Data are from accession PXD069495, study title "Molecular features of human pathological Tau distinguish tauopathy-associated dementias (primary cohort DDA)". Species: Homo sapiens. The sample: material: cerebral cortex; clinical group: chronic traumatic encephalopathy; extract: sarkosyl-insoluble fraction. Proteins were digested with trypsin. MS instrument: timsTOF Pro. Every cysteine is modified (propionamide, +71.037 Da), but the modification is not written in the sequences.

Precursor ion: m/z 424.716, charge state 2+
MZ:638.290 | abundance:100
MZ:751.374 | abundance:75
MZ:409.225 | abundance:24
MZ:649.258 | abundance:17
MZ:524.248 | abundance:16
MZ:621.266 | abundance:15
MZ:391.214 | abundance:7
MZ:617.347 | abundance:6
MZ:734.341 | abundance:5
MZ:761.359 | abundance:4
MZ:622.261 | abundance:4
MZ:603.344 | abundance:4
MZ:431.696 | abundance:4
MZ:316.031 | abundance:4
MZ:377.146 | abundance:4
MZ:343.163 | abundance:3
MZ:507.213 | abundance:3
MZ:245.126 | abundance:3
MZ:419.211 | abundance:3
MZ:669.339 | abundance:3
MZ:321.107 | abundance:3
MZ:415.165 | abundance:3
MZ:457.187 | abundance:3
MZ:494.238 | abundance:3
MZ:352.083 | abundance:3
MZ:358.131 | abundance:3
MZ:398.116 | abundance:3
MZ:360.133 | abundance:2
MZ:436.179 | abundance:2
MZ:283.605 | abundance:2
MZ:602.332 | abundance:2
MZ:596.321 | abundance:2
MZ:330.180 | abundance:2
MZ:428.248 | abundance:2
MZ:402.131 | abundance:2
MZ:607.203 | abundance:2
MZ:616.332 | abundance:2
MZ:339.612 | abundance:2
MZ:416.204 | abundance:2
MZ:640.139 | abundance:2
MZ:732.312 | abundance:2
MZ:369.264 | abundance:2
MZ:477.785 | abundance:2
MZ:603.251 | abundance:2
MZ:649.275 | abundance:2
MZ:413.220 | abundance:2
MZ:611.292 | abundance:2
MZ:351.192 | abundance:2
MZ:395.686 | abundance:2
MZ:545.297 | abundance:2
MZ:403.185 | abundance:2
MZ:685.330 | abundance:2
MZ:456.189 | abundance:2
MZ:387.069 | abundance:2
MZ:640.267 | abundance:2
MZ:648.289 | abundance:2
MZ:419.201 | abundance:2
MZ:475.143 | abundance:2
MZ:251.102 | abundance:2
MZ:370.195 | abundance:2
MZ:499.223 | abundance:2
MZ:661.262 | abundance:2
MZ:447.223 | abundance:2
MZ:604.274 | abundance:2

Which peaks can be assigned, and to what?
245.13 = y2-NH3, 343.16 = int(IND), 377.15 = int(NDF), 391.21 = y3-H2O, 409.23 = y3, 416.20 = parent-NH3 2+, 507.21 = y4-NH3, 524.25 = y4, 621.27 = y5-NH3, 638.29 = y5, 734.34 = y6-NH3, 751.37 = y6

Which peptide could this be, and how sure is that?
PINDFSR, high, 98%

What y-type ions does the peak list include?
y3, y4, y5 and y6.

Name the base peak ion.
The ion y5 accounts for m/z 638.290: the last 5 residues (NDFSR), charge 1+.